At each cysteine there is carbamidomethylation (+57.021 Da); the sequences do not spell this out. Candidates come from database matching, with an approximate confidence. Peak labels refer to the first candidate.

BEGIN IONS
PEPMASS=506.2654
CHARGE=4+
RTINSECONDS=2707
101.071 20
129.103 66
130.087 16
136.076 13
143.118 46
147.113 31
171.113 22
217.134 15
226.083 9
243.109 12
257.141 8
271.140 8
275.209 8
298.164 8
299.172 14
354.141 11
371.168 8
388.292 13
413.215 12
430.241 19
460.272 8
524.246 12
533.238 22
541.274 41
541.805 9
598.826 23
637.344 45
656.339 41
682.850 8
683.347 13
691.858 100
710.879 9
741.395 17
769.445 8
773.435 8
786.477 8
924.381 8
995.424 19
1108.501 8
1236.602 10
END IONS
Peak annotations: 147.113 [y1], 275.209 [y2], 388.292 [y3], 460.272 [y7++], 541.805 [y8++], 598.826 [y9++], 656.339 [y10++], 691.858 [y11++], 741.395 [y12++], 171.113 [b2], 299.172 [b3], 413.215 [b4], 541.274 [b5], 129.103 [y1-H2O], 130.087 [y1-NH3], 682.850 [y11-H2O++], 683.347 [y11-NH3++], 524.246 [b5-NH3], 143.118 [a2], 243.109 [int QN], 371.168 [int QNQ], 101.071 [imm. Q], 136.076 [imm. Y]
Likeliest peptide: AVQNQVADNYYRPDLKK - very strong
Formula: C89H140N26O28
Monoisotopic mass: 2021.0330 Da
Error: -0.3 ppm
Intensity explained: 71%
Bonds covered: 12 of 16
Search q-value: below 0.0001
Measured neutral mass: 2021.032 Da

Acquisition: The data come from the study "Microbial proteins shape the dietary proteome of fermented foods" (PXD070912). The protein sample was treated with trypsin for digestion. Precursors were fragmented using HCD; instrument: Orbitrap Exploris 480.